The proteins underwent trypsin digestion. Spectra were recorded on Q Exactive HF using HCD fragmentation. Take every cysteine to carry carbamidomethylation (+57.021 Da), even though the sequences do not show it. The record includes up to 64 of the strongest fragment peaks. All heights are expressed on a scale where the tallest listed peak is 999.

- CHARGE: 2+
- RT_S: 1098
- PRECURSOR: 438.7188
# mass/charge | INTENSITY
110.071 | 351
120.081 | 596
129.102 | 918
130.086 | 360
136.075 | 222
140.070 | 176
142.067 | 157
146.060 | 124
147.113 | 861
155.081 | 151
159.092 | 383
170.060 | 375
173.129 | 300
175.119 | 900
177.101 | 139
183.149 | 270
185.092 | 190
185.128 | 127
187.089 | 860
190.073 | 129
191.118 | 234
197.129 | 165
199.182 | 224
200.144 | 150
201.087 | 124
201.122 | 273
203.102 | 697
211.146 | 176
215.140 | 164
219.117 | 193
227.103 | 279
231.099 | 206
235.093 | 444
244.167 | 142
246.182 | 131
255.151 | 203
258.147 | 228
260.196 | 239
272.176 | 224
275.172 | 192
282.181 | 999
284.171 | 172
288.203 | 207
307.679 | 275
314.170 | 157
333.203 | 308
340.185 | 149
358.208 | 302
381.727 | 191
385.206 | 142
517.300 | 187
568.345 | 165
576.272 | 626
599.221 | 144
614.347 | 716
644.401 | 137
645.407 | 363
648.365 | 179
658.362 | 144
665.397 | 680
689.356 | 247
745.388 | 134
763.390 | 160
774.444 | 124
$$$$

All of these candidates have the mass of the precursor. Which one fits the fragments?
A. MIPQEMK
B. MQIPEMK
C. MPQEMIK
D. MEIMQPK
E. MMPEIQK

The answer is MMPEIQK, option E. Matched b and y fragment ions: 2 for A, 2 for B, 3 for C, 3 for D and 6 for E.

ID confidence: 98%
Identified fragments:
147.11 y1
275.17 y2
517.30 y4
614.35 y5
307.68 y5(2+)
745.39 y6
129.10 y1-H2O
130.09 y1-NH3
258.15 y2-NH3
235.09 a2